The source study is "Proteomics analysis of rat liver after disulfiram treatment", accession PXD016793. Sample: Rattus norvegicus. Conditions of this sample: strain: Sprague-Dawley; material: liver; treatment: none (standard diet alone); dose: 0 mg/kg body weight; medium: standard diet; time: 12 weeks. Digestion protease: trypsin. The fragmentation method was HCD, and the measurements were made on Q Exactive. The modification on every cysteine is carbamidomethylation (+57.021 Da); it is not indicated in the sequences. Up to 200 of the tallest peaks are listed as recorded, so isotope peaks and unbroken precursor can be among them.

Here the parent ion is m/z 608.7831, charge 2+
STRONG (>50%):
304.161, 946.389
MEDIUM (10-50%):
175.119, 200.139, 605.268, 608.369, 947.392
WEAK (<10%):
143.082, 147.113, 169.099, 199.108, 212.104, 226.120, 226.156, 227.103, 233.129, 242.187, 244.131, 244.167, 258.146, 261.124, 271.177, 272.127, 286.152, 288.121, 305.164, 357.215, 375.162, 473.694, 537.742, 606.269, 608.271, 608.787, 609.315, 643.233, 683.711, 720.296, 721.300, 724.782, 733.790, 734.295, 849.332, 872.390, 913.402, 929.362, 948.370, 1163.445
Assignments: y(1)+ = 175.119, y(2)+ = 304.161, y(4)+ = 605.268, y(5)+ = 720.296, y(6)+ = 849.332, y(7)+ = 946.389, y(7)++ = 473.694, y(8)++ = 537.742, b(2)+ = 143.082, b(3)+ = 271.177, b(8)+ = 913.402, y(2)-H2O+ = 286.152, y(7)-NH3+ = 929.362, prec++ = 608.787, internal-PE-CO = 199.108, internal-AK = 200.139, internal-KP = 226.156, internal-PE = 227.103, internal-PEDWD = 643.233, y(2)+ isotope = 305.164, y(4)+ isotope = 606.269, y(5)+ isotope = 721.300, y(7)+ isotope = 947.392
Top hit: AAKPEDWDER (prob. 99%)
Mods: none
Molecular formula: C52H77N15O19
Calculated monoisotopic mass: 1215.5520 Da
Mass error: -0.3 ppm
Cleavages seen: 7 of 9
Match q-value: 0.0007
Protein: Calreticulin (Calr, P18418)
Protein's organism: Rattus norvegicus
Specificity: one end was not made by the enzyme
Residues whose order the peaks leave open: W7-D8